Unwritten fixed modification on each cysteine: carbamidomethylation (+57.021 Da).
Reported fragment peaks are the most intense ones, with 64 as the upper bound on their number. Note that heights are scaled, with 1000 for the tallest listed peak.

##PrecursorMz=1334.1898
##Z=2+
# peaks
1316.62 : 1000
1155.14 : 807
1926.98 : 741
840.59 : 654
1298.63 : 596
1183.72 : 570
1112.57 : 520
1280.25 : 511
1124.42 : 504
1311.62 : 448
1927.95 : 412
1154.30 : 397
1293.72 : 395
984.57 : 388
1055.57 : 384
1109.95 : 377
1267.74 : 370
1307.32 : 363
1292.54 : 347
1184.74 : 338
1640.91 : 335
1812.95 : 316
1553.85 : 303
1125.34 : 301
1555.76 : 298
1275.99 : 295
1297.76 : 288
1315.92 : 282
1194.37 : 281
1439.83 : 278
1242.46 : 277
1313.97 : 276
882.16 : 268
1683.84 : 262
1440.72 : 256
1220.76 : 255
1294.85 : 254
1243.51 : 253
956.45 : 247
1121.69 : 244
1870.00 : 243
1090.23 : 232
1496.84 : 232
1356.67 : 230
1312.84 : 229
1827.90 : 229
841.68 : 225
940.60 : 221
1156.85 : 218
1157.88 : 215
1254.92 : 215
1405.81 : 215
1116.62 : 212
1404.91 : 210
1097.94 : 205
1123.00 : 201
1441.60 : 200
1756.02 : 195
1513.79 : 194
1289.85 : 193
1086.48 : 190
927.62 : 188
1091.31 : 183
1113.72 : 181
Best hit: GAALLSEVGGGDSGGGAGAAGAGSPISLALAR - 99%
Elemental formula: C111H187N35O41 | Precursor error: +1.0 ppm | Share of listed intensity explained: 42% | From protein: Peptidase S59 domain-containing protein (CHLRE_02g086887v5, A0A2K3E0Z7)
Ions assigned:
1926.98 → y(24)+
840.59 → y(8)+
1183.72 → y(13)+
1112.57 → y(12)+
1311.62 → y(15)+
1927.95 → y(24)+ isotope
984.57 → y(10)+
1055.57 → y(11)+
1184.74 → y(13)+ isotope
1640.91 → y(20)+
1812.95 → y(22)+
1553.85 → y(19)+
1555.76 → b(20)+
1439.83 → y(17)+
1683.84 → b(22)+
1440.72 → y(17)+ isotope
1121.69 → y(27)++
1870.00 → y(23)+
1496.84 → y(18)+
1356.67 → b(17)+
1827.90 → b(24)+
841.68 → y(8)+ isotope
1756.02 → y(21)+
1086.48 → a(13)+
927.62 → y(9)+
1113.72 → y(12)+ isotope

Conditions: This sample is of Chlamydomonas reinhardtii origin. The sample: run type: fraction series; strain: UTEX 2337 (cell wall-less); material: whole cells; extract: nuclear extract (CelLytic PN kit); method: size exclusion fractionation (BioSep-SEC-s4000), Orbitrap Fusion; fraction: 14. Digestion enzyme: trypsin. Expect fragment mass errors of up to 0.5 m/z.